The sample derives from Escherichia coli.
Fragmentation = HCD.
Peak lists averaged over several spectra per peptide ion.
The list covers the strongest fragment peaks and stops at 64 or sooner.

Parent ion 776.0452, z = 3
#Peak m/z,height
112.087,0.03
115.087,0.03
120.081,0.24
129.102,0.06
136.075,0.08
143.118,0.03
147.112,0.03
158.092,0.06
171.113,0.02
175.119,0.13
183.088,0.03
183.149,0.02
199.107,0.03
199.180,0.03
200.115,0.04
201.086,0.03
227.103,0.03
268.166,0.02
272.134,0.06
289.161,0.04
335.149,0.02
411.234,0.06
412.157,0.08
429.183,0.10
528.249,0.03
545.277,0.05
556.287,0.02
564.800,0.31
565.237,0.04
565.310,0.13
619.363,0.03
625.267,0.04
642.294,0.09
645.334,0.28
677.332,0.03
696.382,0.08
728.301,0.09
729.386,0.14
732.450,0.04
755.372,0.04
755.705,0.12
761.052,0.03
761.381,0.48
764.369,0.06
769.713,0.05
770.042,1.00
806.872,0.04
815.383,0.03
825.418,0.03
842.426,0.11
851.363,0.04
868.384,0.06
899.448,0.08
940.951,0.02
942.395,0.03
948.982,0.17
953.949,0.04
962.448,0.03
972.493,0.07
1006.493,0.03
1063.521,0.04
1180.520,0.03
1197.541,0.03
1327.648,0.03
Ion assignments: 175.12 -> y1 +R, 289.16 -> y3 +GG, 696.38 -> y6 +FFI, 825.42 -> y7 +E, 972.49 -> y8 +F, 564.80 -> y9^2 +R, 729.39 -> y12^2 +ITD, 842.43 -> y14^2 +PE, 899.45 -> y15^2 +N, 948.98 -> y16^2 +V, 158.09 -> y1-NH3, 272.13 -> y3-NH3, 556.29 -> y9-NH3^2, 1327.65 -> y11-NH3, 412.16 -> b3-H2O, 625.27 -> b5-H2O, 851.36 -> b7-H2O, 1180.52 -> b10-H2O, 806.87 -> b13-H2O^2, 770.04 -> precursor-H2O^3, 143.12 -> IG-CO internal, 171.11 -> IG internal, 199.11 -> PE-CO internal, 227.10 -> PE internal, 112.09 -> Imm-R-NH3, 120.08 -> Imm-F, 565.31 -> y9^2 13C
Peptide call: RND[Carboxy]VNPEITDRFEFFIGGR
Reliability: high, 99%
Chemical formula: C102H152N30O33
Intensity explained: 57%